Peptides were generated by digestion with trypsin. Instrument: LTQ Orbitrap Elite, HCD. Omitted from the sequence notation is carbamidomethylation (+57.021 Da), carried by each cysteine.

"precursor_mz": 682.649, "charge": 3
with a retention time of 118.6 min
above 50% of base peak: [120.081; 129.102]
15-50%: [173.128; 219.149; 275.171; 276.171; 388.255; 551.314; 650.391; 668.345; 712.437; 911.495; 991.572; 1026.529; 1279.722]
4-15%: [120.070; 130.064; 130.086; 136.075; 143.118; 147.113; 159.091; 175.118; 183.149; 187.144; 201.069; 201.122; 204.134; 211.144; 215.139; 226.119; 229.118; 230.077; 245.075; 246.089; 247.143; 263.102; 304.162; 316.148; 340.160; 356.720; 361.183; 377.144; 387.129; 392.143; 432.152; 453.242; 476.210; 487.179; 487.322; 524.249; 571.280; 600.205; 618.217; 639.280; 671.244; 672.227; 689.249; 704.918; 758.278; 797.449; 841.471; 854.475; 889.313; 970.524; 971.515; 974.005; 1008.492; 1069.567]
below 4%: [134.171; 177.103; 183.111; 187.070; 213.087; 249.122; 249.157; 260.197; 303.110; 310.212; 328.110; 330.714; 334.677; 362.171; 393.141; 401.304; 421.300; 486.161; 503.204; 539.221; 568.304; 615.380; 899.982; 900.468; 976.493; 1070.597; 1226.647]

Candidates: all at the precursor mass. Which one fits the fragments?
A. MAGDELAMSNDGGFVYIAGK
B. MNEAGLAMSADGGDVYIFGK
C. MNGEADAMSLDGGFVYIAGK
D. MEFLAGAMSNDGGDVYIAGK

MNGEADAMSLDGGFVYIAGK, option C. Matched ions (b and y): 10 for A, 4 for B, 16 for C and 6 for D.

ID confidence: almost certain, 99%
What each peak is:
120.081	F immonium
129.102	y1-H2O
130.086	y1-NH3
136.075	Y immonium
147.113	y1
204.134	y2
230.077	internal DGG
246.089	b2
275.171	y3
303.110	b3
316.148	internal SLD
361.183	internal GGFV
377.144	internal DGGF
388.255	y4
432.152	b4
486.161	b5-NH3
551.314	y5
600.205	b6-H2O
618.217	b6
650.391	y6
671.244	b7-H2O
672.227	b7-NH3
689.249	b7
797.449	y7
854.475	y8
889.313	b9-H2O
911.495	y9
1026.529	y10
1226.647	y12